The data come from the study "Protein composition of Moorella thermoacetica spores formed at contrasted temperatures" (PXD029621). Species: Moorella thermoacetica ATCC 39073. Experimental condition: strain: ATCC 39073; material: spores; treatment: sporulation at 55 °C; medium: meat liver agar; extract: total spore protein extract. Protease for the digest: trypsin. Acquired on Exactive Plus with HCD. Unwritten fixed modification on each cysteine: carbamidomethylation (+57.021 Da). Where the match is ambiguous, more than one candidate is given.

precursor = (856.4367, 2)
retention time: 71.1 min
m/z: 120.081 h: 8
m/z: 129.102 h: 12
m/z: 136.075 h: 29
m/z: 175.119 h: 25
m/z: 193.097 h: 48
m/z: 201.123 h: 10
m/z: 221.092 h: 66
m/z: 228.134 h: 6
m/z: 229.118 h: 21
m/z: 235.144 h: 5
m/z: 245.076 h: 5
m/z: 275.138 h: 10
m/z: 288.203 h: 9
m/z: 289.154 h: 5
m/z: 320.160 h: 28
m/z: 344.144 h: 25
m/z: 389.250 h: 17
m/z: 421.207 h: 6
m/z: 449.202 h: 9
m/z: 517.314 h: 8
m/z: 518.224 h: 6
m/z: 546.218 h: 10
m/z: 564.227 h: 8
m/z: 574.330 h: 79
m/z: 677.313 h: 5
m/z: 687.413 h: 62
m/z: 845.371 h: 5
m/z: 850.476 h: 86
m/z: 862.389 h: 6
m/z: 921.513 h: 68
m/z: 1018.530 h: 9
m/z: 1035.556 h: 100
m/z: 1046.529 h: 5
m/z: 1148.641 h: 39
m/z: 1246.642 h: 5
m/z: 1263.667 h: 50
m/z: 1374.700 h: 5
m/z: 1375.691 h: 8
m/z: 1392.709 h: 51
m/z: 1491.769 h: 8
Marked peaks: [(175.119, "y1"), (288.203, "y2"), (389.250, "y3"), (517.314, "y4"), (574.330, "y5"), (687.413, "y6"), (850.476, "y7"), (921.513, "y8"), (1035.556, "y9"), (1148.641, "y10"), (1263.667, "y11"), (1392.709, "y12"), (1491.769, "y13"), (221.092, "b2"), (320.160, "b3"), (449.202, "b4"), (564.227, "b5"), (677.313, "b6"), (862.389, "b8"), (1018.530, "y9-17"), (1246.642, "y11-17"), (1374.700, "y12-18"), (1375.691, "y12-17"), (546.218, "b5-18"), (845.371, "b8-17"), (193.097, "a2"), (421.207, "a4"), (201.123, "VE-28 internal"), (228.134, "LN internal"), (229.118, "VE internal"), (245.076, "ED internal"), (344.144, "VED internal"), (136.075, "Imm-Y")]
Putative IDs:
1. GYVEDLNAYLGQTLR (confidence 99%)
Formula: C76H118N20O25; Theoretical neutral mass: 1710.8577 Da; Intensity explained: 95%; Bond coverage: 13 of 14; Order not shown by the fragments: G1-Y2